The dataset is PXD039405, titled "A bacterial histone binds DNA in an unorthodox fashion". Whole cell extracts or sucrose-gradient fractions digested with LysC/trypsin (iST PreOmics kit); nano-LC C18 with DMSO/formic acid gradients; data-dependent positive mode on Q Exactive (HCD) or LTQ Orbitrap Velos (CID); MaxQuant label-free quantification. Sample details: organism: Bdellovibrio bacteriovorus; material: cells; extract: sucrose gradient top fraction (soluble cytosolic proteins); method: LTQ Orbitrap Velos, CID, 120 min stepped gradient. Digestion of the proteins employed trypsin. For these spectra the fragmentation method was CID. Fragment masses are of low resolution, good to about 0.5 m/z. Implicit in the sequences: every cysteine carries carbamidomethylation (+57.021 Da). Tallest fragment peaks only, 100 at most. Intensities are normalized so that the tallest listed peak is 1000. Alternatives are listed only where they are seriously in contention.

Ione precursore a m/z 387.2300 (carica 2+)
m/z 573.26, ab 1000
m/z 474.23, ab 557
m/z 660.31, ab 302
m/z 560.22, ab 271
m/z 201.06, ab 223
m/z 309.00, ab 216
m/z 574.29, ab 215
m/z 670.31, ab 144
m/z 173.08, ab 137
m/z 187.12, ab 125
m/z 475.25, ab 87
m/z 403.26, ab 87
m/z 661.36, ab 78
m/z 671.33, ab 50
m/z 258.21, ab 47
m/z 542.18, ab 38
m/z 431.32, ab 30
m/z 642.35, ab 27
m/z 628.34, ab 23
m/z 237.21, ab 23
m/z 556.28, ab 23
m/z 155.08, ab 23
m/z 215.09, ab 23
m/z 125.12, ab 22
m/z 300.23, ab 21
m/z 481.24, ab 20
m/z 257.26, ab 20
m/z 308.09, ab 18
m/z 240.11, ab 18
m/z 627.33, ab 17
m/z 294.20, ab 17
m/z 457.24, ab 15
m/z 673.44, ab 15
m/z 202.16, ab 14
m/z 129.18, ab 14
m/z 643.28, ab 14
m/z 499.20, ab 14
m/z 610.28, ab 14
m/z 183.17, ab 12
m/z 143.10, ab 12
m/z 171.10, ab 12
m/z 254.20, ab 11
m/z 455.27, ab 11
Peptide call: LSVAQQK
Probability correct: 0.99
Not ruled out: nothing close
PTMs: none
Chemical formula: C33H60N10O11
Calculated monoisotopic mass: 772.4443 Da
Error: +1.5 ppm
Share of listed intensity explained: 70%
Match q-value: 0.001
Source protein: Small ribosomal subunit protein bS18 (rpsR, Q6MPB8)
Protein positions: 45-51
Measured neutral mass: 772.445 Da
What each peak is: y5 573.26, y4 474.23, y6 660.31, b2 201.06, y5 isotope 574.29, a2 173.08, y4 isotope 475.25, y3 403.26, y6 isotope 661.36, y2-NH3 258.21, y6-H2O 642.35, y5-NH3 556.28, b3 300.23, b5-H2O 481.24, b6 627.33